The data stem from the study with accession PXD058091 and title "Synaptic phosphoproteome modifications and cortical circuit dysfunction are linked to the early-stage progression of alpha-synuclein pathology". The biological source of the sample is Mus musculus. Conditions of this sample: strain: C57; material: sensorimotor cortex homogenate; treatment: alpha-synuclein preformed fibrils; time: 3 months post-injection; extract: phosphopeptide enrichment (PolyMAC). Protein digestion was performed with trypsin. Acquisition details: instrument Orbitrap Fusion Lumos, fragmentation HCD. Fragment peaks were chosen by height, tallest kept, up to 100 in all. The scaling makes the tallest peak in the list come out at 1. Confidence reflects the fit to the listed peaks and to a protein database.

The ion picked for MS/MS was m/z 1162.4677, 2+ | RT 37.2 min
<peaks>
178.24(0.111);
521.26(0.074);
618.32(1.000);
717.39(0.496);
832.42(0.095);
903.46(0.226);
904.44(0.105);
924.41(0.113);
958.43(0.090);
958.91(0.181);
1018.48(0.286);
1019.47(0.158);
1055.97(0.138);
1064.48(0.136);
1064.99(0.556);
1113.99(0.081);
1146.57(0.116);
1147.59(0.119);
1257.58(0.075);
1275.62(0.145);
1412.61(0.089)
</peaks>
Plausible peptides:
  VLS[+79.9663]DS[+79.9663]EEEEKDADVPGTSTR	0.90
Mods: phosphorylation on S3 and phosphorylation on S5
Monoisotopic mass: 2322.9142 Da
Precursor mass error: +2.9 ppm
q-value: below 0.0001
Protein: PH-interacting protein (Phip, Q8VDD9)
Precursor neutral mass: 2322.921 Da
Fragment annotation: y5 521.26, y6 618.32, y7 717.39, y8 832.42, y9 903.46, y10 1018.48, y11 1146.57, y12-H2O 1257.58, y12 1275.62